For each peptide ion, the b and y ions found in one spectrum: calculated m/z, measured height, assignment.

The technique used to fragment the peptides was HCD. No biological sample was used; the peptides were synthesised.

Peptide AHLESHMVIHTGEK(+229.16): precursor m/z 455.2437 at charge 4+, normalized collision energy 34
209.103 769 b2
322.187 120 b3
332.197 70 y4++
338.164 280 b6++
376.276 460 y1
400.727 270 y5++
403.684 190 b7++
451.230 160 b4
453.219 170 b8++
456.582 90 y10+++
457.269 110 y6++
505.318 310 y2
537.291 70 y12+++
538.262 90 b5
562.340 999 y3
572.323 180 y8++
663.387 519 y4
684.369 90 y10++
800.446 140 y5
905.430 90 b8
913.530 70 y6

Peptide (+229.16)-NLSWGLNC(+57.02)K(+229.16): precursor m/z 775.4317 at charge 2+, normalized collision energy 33
344.213 999 b1
376.276 330 y1
457.297 669 b2
536.306 340 y2
544.329 739 b3
650.349 430 y3
730.409 300 b4
763.433 160 y4
787.430 310 b5
820.455 629 y5
900.514 170 b6
1006.534 300 y6
1014.557 120 b7
1093.566 370 y7
1174.588 60 b8
1206.650 150 y8

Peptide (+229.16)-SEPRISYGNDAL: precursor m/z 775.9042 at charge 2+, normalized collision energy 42
132.102 150 y1
203.139 80 y2
317.202 340 b1
446.245 999 b2
450.261 50 b6++
531.793 30 b7++
543.298 60 b3
617.325 160 b9++
674.838 939 b10++
699.399 40 b4
710.357 60 b11++
1105.564 430 y10
1233.642 20 b9
1234.606 40 y11
1348.669 40 b10

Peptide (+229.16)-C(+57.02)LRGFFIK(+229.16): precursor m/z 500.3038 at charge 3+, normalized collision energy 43
330.197 170 b3++
358.707 50 b4++
376.276 999 y1
390.201 470 b1
432.242 60 b5++
489.360 539 y2
498.813 20 y6++
503.285 180 b2
505.776 140 b6++
555.355 60 y7++
562.318 50 b7++
636.428 220 y3
659.386 20 b3
716.407 10 b4
783.497 50 y4
840.518 100 y5
863.476 20 b5

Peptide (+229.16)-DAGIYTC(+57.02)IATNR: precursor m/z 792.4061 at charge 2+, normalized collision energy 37
175.119 659 y1
289.162 130 y2
345.197 999 b1
390.210 100 y3
416.234 300 b2
461.247 180 y4
473.256 699 b3
574.331 100 y5
586.340 919 b4
734.361 150 y6
749.403 529 b5
835.409 190 y7
850.451 320 b6
998.472 370 y8
1010.481 400 b7
1111.556 70 y9
1123.566 150 b8
1168.578 270 y10
1194.603 120 b9
1239.615 709 y11
1295.650 20 b10

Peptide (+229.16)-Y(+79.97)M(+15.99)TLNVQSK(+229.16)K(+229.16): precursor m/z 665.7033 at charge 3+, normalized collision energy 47
367.270 230 y2++
376.276 999 y1
410.786 150 y3++
473.200 779 b1
474.816 230 y4++
524.350 190 y5++
581.371 210 y6++
620.235 30 b2
637.913 679 y7++
688.437 90 y8++
721.283 50 b3
733.534 110 y2
820.566 250 y3
834.367 20 b4
948.624 160 y4
1047.693 70 y5
1161.736 60 y6

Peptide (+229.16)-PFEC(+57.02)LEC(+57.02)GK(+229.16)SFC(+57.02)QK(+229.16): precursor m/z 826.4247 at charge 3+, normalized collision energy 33
376.276 999 y1
474.291 404 b2
504.334 446 y2
603.334 808 b3
628.365 213 y6++
656.876 446 y7++
664.365 553 y3
736.891 850 y8++
763.365 319 b4
790.404 638 b9++
801.413 446 y9++
811.433 425 y4
833.920 446 b10++
857.955 276 y10++
876.449 213 b5
898.465 723 y5
907.455 234 b11++
937.970 701 y11++
987.470 149 b12++
1002.491 361 y12++
1005.491 383 b6
1051.499 234 b13++
1076.026 298 y13++
1165.522 85 b7
1312.745 85 y7
1472.775 85 y8

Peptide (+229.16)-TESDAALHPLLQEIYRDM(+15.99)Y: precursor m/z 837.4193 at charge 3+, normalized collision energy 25
329.117 29 y2
444.144 29 y3
460.260 14 b2
527.772 999 b8++
576.298 57 b9++
600.245 43 y4
632.840 243 b10++
662.319 157 b4
689.382 314 b11++
728.861 457 y11++
733.357 29 b5
753.412 185 b12++
763.308 86 y5
797.390 214 y12++
804.394 200 b6
817.933 157 b13++
874.475 114 b14++
876.392 100 y6
917.478 685 b7
924.969 171 y15++
956.007 86 b15++
1005.435 100 y7
1034.057 29 b16++
1054.537 328 b8
1091.571 43 b17++
1133.493 214 y8
1246.577 143 y9
1359.661 71 y10
1456.714 628 y11

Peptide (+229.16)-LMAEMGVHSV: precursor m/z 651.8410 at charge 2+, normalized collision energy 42
118.086 20 y1
205.118 40 y2
342.177 180 y3
343.254 300 b1
474.295 310 b2
545.332 280 b3
593.302 20 b9++
674.374 739 b4
805.415 330 b5
862.436 999 b6
961.505 160 b7

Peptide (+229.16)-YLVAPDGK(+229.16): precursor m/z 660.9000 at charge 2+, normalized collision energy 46
376.276 110 y1
393.234 999 b1
433.297 579 y2
506.318 689 b2
548.324 80 y3
605.386 310 b3
645.377 270 y4
676.423 50 b4
716.414 120 y5
815.482 30 y6

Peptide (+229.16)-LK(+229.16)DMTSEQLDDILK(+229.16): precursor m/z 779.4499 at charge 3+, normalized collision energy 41
343.254 140 b1
350.760 70 b2++
376.276 819 y1
408.273 999 b3++
473.295 40 y6++
473.793 160 b4++
489.360 609 y2
524.317 210 b5++
567.833 190 b6++
602.444 340 y3
632.355 400 b7++
695.885 30 y10++
696.384 330 b8++
700.512 40 b2
717.471 280 y4
752.926 50 b9++
810.439 100 b10++
815.539 140 b3
832.498 240 y5
867.953 230 b11++
945.582 90 y6
946.580 80 b4
1047.627 30 b5
1073.640 30 y7
1134.659 30 b6
1263.702 50 b7
1391.760 20 b8